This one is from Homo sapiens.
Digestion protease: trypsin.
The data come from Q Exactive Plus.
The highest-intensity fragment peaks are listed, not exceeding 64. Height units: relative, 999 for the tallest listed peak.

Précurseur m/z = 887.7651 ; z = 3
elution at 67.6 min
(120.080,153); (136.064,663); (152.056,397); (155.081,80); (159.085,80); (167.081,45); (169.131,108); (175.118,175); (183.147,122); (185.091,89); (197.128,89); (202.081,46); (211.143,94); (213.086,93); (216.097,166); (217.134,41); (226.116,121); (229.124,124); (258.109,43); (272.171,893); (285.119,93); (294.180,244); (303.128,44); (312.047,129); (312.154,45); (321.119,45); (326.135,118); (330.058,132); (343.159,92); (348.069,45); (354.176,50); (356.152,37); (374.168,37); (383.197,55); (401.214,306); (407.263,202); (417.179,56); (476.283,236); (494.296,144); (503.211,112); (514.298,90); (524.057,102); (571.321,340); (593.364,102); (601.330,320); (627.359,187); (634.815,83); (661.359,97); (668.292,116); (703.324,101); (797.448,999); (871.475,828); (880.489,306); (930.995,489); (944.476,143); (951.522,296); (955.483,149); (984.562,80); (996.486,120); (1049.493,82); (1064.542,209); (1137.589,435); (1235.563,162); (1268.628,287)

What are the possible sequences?
TNSAEVTPPVLSVMGEAT[Phospho]PVSIEPR
Certainty: 99%
Runners-up: none

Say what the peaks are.
169.131 = internal PV-CO; 175.118 = y1; 197.128 = internal PV; 202.081 = internal NS; 216.097 = b2; 258.109 = internal GEA; 272.171 = y2; 285.119 = b3-H2O; 294.180 = internal PPV; 303.128 = b3; 356.152 = b4-H2O; 374.168 = b4; 383.197 = y3-H2O; 401.214 = y3; 407.263 = internal PPVL; 417.179 = internal VMGE; 494.296 = internal PPVLS; 503.211 = b5; 514.298 = y4; 593.364 = internal PPVLSV; 601.330 = y5; 634.815 = y12-H3PO4^2+; 703.324 = b7; 797.448 = y7; 880.489 = y8-H3PO4; 930.995 = y18-H3PO4^2+; 951.522 = y9-H3PO4; 996.486 = b10; 1049.493 = y9; 1137.589 = y11-H3PO4; 1235.563 = y11; 1268.628 = y12-H3PO4

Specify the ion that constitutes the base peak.
m/z 797.448 is labelled y7, which refers to the last 7 residues (PVSIEPR), charge 1+.